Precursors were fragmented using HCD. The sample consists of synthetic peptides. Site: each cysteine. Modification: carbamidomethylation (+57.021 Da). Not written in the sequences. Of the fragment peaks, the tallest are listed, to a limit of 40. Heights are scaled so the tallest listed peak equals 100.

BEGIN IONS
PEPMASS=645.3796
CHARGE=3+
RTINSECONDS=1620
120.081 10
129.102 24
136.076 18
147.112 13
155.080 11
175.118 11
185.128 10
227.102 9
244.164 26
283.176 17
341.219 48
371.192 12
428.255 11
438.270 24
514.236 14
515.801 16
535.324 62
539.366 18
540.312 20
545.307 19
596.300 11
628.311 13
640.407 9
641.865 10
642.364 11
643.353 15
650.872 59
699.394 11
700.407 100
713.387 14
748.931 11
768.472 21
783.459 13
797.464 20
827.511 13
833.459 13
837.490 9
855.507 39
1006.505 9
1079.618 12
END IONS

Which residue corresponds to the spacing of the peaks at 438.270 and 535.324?
The peaks are 97.054 apart, matching proline (P) with residue mass 97.053.

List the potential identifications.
{"ARVVITQSPGKYVPPPPK": "high"}

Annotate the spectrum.
147.112 is y1; 244.164 is y2; 341.219 is y3; 438.270 is y4; 535.324 is y5; 797.464 is y7; 1079.618 is y10; 540.312 is y10^2; 539.366 is b5; 640.407 is b6; 768.472 is b7; 855.507 is b8; 428.255 is b8^2; 650.872 is b12^2; 700.407 is b13^2; 748.931 is b14^2; 129.102 is y1-18; 837.490 is b8-18; 641.865 is b12-18^2; 642.364 is b12-17^2; 827.511 is a8; 155.080 is int. PG; 283.176 is int. PGK; 545.307 is int. PGKYV; 136.076 is imm Y

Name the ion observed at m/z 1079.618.
m/z 1079.618 corresponds to y10, i.e. the last 10 residues (PGKYVPPPPK), charge 1+.